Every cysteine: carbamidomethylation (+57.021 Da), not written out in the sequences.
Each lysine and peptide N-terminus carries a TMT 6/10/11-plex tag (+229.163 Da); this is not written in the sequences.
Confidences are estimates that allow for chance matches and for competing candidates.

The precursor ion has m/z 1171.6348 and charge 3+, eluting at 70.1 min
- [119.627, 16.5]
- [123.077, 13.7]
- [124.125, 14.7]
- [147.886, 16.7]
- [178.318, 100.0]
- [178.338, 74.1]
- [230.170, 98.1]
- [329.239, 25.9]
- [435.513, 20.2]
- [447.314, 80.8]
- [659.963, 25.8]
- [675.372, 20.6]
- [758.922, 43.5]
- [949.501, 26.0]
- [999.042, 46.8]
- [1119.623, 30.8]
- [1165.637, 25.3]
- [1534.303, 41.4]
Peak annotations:
447.314: y2 +AK
329.239: b1 +V
758.922: b9²⁺
949.501: b12²⁺ +YAF
999.042: b13²⁺ +V
1165.637: parent-H2O³⁺
230.170: tag ion
Proposed peptide: VIECDVVKDYAFVHMEKEADAK
Match confidence: 0.60
Precursor neutral mass: 3511.883 Da

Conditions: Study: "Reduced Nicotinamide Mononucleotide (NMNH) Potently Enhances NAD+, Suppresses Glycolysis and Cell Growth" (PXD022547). Sample from Homo sapiens. Experimental condition: material: cultured cells. Peptides were produced with trypsin as the protease. Measured on Orbitrap Fusion Lumos (HCD).